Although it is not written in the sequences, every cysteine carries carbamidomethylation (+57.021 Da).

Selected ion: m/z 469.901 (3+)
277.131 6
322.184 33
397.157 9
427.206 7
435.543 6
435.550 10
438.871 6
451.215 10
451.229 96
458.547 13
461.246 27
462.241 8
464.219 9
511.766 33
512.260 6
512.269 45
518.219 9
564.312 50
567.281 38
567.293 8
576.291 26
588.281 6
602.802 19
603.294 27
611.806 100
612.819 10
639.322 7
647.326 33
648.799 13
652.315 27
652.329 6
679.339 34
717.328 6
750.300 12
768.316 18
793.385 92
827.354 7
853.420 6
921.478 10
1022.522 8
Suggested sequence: NAAETKNDIEFR
Match probability: 0.99
Mods: none | Calculated mass: 1406.6790 Da | Intensity explained: 72% | Source protein: Crotonobetainyl-CoA reductase (NEF87_003131, A0ABY6HW85) | Position in protein: 487-498
Ions assigned:
* 322.184 = y_2
* 451.229 = y_3
* 564.312 = y_4
* 679.339 = y_5
* 793.385 = y_6
* 921.478 = y_7
* 461.246 = y_7^2+
* 1022.522 = y_8
* 511.766 = y_8^2+
* 576.291 = y_9^2+
* 611.806 = y_10^2+
* 647.326 = y_11^2+
* 567.281 = y_9-H2O^2+
* 602.802 = y_10-H2O^2+
* 603.294 = y_10-NH3^2+
* 827.354 = b_8-NH3
* 464.219 = prec-NH3^3+

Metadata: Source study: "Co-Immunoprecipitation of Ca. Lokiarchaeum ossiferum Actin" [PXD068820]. In terms of species, the sample is from Candidatus Lokiarchaeum ossiferum. The sample: material: formaldehyde-crosslinked cell lysate; treatment: anti-Lokiactin antibody pull-down; extract: immunoprecipitation, on-bead digest. Protein cleavage by trypsin. Analysis was carried out on timsTOF HT.